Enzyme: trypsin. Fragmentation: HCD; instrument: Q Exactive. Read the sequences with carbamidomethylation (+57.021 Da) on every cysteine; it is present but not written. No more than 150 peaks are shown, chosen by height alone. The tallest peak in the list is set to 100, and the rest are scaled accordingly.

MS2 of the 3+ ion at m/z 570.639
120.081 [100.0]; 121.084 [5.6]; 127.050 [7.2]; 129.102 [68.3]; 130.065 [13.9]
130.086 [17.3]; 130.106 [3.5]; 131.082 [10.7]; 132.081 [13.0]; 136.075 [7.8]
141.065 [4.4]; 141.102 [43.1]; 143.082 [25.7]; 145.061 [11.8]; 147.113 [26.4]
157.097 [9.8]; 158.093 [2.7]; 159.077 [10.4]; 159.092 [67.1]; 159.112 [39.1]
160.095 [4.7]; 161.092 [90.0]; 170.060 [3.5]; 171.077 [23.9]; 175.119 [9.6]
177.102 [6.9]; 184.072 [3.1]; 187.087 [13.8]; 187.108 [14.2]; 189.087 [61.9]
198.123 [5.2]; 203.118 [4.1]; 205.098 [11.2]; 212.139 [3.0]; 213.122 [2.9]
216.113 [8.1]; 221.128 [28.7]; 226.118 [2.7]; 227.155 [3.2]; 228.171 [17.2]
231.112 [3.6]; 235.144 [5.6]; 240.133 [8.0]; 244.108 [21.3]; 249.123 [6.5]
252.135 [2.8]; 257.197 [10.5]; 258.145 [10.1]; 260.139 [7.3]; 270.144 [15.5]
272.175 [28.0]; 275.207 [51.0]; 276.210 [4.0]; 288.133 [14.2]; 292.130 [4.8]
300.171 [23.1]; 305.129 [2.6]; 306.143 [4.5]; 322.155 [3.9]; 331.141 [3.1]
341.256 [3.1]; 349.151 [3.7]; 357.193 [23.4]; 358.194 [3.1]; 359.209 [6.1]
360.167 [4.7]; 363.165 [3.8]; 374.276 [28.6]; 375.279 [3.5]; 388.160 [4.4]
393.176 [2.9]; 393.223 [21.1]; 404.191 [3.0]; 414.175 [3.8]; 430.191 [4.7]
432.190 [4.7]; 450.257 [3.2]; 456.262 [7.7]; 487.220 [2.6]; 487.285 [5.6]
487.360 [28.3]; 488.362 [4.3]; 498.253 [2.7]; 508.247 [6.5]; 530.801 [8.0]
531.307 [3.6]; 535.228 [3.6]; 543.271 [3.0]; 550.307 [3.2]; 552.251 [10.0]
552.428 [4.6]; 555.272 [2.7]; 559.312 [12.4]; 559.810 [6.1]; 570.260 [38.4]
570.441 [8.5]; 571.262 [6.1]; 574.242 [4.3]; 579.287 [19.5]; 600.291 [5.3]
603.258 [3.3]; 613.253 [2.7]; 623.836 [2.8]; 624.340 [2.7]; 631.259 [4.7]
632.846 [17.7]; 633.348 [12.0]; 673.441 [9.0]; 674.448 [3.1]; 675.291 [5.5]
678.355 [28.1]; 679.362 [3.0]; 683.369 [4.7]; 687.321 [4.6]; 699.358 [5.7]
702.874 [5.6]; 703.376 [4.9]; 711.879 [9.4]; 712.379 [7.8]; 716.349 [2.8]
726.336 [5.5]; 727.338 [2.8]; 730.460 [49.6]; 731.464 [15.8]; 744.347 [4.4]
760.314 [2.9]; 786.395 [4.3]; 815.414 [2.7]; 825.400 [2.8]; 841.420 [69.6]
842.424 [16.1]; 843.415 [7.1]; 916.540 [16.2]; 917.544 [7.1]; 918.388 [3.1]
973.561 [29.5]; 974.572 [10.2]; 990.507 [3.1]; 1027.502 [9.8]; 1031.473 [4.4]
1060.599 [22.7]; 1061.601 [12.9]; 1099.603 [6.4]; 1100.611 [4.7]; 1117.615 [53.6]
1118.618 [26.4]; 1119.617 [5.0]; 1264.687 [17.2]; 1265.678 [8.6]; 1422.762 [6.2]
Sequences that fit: {"TSVGTFGSGWGWLVKK": "99%"}
Mods: none | Formula: C81H120N20O21 | Calculated monoisotopic mass: 1708.8937 Da | Matched intensity: 72% | Bonds covered: 14 of 15 | Observed mass: 1708.895 Da
Identified fragments:
immonium F	120.081
immonium F iso1	121.084
GS-H2O internal	127.050
y1-H2O	129.102
y1-NH3	130.086
y1-H2O iso1	130.106
GT-CO internal	131.082
GT-H2O internal	141.065
GS internal	145.061
y1	147.113
VG internal	157.097
GT internal	159.077
immonium W	159.092
SV-CO internal	159.112
immonium W iso1	160.095
a2	161.092
b2-H2O	171.077
FG-CO internal	177.102
SV internal	187.108
b2	189.087
FG internal	205.098
GW-CO internal	216.113
TF-CO internal	221.128
VK internal	228.171
TF-H2O internal	231.112
VGT-H2O internal	240.133
GW internal	244.108
TF internal	249.123
y2-H2O	257.197
VGT internal	258.145
b3-H2O	270.144
WL-CO internal	272.175
y2	275.207
y2 iso1	276.210
GTF-H2O internal	288.133
FGS internal	292.130
WL internal	300.171
GTF internal	306.143
SGW internal	331.141
LVK internal	341.256
FGSG internal	349.151
GWL internal	357.193
GWL internal iso1	358.194
GTFG internal	363.165
y3	374.276
y3 iso1	375.279
GSGW internal	388.160
TFGS internal	393.176
WGW internal	430.191
y7-NH3++	450.257
GWLV internal	456.262
y8++	487.285
y4	487.360
y4 iso1	488.362
y9++	530.801
y9++ iso1	531.307
WGWL internal	543.271
y10-H2O++	550.307
y10++	559.312
y10++ iso1	559.810
y11-H2O++	623.836
y11-H2O++ iso1	624.340
y11++	632.846
y11++ iso1	633.348
y5	673.441
y5 iso1	674.448
y12++	683.369
y13-H2O++	702.874
y13-H2O++ iso1	703.376
y13++	711.879
y13++ iso1	712.379
y6	730.460
y6 iso1	731.464
y7	916.540
y7 iso1	917.544
y8	973.561
y8 iso1	974.572
y9	1060.599
y9 iso1	1061.601
y10-H2O	1099.603
y10-H2O iso1	1100.611
y10	1117.615
y10 iso1	1118.618
y10 iso2	1119.617
y11	1264.687
y13	1422.762